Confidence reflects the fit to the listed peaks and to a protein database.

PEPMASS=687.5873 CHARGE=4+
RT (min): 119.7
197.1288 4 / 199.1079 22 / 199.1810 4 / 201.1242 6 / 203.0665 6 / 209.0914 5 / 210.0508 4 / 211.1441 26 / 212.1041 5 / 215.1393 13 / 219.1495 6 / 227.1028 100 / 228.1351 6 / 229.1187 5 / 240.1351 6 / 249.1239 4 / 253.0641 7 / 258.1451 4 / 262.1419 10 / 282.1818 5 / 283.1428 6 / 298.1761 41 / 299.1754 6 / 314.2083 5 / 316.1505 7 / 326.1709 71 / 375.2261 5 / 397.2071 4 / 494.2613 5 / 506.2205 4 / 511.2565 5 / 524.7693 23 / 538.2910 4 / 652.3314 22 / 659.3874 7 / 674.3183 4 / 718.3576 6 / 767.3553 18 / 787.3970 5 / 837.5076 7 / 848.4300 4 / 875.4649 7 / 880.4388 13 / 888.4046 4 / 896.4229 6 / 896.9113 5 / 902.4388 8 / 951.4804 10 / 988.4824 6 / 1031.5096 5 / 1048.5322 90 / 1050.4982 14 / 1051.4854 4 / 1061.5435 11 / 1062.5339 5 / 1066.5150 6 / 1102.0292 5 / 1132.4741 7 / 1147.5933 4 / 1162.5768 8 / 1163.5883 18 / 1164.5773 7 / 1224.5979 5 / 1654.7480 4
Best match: SDIASAAGVALHGQNMYWTDNRLEK - probable
Modified residues: none; Formula: C118H183N35O39S; Calculated mass: 2746.3133 Da; Mass error: +2.5 ppm; Explained intensity: 10%; Bond coverage: 11 of 24; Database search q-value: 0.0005; Observed mass: 2746.320 Da
Fragment assignments:
- b2, 203.0665
- y2-H2O, 258.1451
- b3, 316.1505
- y5, 659.3874
- y7, 875.4649
- y14²⁺, 896.4229
- y16²⁺, 988.4824
- y8, 1061.5435
- y18²⁺, 1066.5150
- y19²⁺, 1102.0292
- y9, 1224.5979
- y13, 1654.7480

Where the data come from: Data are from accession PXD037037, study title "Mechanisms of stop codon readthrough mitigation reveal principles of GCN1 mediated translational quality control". The study covers Caenorhabditis elegans and Homo sapiens. Protease used: trypsin. Instrument and fragmentation method: Q Exactive HF, HCD.